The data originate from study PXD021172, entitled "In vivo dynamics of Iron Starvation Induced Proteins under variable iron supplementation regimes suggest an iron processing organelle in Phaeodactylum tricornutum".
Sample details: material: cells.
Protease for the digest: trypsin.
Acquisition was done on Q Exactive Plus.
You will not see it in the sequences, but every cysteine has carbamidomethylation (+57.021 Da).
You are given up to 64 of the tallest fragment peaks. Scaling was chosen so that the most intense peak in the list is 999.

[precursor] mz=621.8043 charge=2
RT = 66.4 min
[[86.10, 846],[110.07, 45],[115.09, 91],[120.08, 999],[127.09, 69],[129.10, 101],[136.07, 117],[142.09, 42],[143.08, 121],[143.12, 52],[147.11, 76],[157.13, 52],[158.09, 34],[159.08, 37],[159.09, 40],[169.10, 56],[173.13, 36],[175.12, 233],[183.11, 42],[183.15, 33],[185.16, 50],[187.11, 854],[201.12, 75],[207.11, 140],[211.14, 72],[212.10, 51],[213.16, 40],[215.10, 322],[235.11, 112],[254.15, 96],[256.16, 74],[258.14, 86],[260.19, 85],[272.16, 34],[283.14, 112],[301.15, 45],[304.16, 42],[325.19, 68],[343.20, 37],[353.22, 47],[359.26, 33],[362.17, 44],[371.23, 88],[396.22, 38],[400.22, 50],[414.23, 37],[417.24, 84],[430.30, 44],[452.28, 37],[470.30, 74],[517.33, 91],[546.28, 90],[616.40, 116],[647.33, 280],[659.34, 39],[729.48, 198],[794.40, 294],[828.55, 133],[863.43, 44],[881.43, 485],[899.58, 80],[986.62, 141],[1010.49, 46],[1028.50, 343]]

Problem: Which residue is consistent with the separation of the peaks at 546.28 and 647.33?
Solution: Gap of 101.05 observed, consistent with residue mass 101.05 for threonine (T).

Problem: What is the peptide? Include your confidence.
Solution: DVFSFTELER
Reliability: 99%
Lower-ranked matches: none

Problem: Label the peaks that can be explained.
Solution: 175.12 -> y(1), 304.16 -> y(2), 417.24 -> y(3), 546.28 -> y(4), 647.33 -> y(5), 794.40 -> y(6), 881.43 -> y(7), 1028.50 -> y(8), 215.10 -> b(2), 362.17 -> b(3), 158.09 -> y(1)-NH3, 400.22 -> y(3)-NH3, 863.43 -> y(7)-H2O, 1010.49 -> y(8)-H2O, 187.11 -> a(2), 207.11 -> int. FS-CO, 235.11 -> int. FS, 86.10 -> immonium L/I, 120.08 -> immonium F

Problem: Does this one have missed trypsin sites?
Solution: Zero missed sites.

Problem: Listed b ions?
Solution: b2 and b3.

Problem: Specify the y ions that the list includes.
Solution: y1, y2, y3, y4, y5, y6, y7 and y8.